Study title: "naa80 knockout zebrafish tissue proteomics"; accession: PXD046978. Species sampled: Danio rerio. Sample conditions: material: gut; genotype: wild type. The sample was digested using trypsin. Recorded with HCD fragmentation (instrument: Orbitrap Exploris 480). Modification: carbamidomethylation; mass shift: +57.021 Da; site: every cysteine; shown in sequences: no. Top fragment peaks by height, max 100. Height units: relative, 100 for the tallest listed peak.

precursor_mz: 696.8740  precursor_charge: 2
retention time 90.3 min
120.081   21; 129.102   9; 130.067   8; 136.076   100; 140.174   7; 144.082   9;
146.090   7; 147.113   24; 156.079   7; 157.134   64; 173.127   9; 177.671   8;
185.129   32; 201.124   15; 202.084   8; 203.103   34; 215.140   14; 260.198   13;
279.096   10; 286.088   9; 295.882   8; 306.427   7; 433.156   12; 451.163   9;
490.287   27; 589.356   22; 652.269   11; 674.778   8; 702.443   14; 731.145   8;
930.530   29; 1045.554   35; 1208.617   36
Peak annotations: 129.102 [y1-H2O], 136.076 [imm(Y)], 147.113 [y1], 157.134 [a2], 173.127 [int VT-CO], 185.129 [b2], 201.124 [int VT], 260.198 [y2], 279.096 [int YD], 490.287 [y4], 589.356 [y5], 702.443 [y6], 930.530 [y8], 1045.554 [y9], 1208.617 [y10]
Hits:
#1 ALYDNNLVTEIK (confidence 99%)
Elemental formula: C62H101N15O21
Error: +2.7 ppm
Explained intensity: 69%
Cleavages seen: 8 of 11
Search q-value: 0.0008
From protein: dipeptidase E (si:dkey-69o16.5, A0A8M3BCA8)
Residues: 97-108